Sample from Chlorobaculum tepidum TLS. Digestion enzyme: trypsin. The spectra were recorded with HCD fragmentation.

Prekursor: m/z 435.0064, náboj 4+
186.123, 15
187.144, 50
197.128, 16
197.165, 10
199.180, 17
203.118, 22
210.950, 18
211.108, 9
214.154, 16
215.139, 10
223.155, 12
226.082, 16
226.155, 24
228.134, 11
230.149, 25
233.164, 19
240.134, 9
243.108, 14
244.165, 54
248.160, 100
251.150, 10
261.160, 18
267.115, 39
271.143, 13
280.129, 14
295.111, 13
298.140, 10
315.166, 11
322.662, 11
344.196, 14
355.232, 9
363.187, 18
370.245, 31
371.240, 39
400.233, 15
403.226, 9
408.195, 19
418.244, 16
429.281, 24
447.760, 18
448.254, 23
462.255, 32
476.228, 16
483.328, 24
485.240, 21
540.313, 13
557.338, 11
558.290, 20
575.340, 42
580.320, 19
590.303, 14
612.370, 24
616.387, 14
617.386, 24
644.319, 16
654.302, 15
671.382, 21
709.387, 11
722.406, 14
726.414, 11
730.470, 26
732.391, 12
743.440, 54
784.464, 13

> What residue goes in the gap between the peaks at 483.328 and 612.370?
Here the gap is 129.042, a match for glutamate (E) with its residue mass of 129.043.

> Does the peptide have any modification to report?
Modifications to report: none.

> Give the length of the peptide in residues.
Its length is 15 residues.

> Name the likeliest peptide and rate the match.
KQLLENVQLNQGKPK (99%)

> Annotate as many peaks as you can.
226.16 → y2-H2O
233.16 → b4-H2O(2+)
240.13 → b2-NH3
244.17 → y2
355.23 → y3-NH3
370.25 → b3
429.28 → y4
448.25 → y8-NH3(2+)
483.33 → b4
540.31 → y5-NH3
557.34 → y5
612.37 → b5
671.38 → y6
709.39 → b6-NH3
726.41 → b6
784.46 → y7